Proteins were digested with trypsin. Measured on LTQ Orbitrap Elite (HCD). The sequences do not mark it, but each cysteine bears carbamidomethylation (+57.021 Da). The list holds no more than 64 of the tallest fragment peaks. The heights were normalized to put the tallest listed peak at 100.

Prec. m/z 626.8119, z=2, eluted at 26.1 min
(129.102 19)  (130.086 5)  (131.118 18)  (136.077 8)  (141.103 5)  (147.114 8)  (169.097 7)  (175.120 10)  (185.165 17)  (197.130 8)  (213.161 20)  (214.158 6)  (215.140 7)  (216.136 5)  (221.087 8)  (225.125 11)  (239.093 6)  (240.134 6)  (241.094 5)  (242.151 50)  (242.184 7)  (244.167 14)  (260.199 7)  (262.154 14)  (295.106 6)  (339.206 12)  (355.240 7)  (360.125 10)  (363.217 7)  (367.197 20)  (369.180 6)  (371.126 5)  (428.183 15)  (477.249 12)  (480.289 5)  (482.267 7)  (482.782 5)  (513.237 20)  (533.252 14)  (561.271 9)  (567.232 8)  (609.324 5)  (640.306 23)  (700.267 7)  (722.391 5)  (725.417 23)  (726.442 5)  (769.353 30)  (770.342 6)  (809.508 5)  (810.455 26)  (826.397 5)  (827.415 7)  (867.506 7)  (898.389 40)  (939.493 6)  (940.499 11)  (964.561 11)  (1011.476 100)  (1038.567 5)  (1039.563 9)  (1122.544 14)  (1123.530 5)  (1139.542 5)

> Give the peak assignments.
1011.476 (y8) | 242.151 (b2) | 898.389 (y7) | 769.353 (y6) | 640.306 (y5) | 477.249 (y4) | 225.125 (b2-NH3) | 175.120 (y1) | 561.271 (y9-H2O^2) | 136.077 (Y immonium) | 355.240 (b3) | 214.158 (a2) | 1139.542 (y9)

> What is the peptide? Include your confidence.
IQLEEYSNTR (0.99)